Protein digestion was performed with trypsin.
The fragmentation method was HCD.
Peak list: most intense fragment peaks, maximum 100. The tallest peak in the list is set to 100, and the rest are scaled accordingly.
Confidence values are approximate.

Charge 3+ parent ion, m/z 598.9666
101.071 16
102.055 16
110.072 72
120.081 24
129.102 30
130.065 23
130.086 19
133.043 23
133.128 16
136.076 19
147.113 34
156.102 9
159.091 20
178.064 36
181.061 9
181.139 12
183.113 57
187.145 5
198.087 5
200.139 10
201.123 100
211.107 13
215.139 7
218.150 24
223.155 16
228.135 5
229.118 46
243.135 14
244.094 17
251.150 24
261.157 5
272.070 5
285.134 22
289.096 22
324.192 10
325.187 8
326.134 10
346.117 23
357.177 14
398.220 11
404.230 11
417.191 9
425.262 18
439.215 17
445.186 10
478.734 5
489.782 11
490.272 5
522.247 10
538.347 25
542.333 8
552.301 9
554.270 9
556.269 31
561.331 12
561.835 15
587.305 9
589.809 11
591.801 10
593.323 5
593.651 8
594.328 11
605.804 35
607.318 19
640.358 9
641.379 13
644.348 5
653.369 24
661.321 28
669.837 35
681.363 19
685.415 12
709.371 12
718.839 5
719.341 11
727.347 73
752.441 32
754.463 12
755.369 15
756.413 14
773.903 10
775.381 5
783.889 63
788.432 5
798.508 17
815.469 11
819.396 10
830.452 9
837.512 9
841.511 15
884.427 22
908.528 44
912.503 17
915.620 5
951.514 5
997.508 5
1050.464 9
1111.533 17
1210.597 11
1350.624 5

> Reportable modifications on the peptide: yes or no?
Yes, list carbamidomethylation on C7.

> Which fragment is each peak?
y1 at 147.113, y2 at 218.150, y3 at 404.230, y6 at 788.432, y7 at 951.514, y8 at 1111.533, y8^2+ at 556.269, y9 at 1210.597, y9^2+ at 605.804, y10^2+ at 669.837, y11^2+ at 727.347, y12^2+ at 783.889, b2 at 229.118, y1-H2O at 129.102, y1-NH3 at 130.086, y2-H2O at 200.139, y10-NH3^2+ at 661.321, y11-NH3^2+ at 718.839, y12-NH3^2+ at 775.381, b2-H2O at 211.107, b3-H2O at 324.192, b4-H2O at 439.215, a1 at 102.055, a2 at 201.123, int. LDQ at 357.177, Q immonium at 101.071, C(cam) immonium at 133.043, Y immonium at 136.076, W immonium at 159.091

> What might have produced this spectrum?
EVLDQVC(cam)YRVEWAK
Confidence: confident, 99%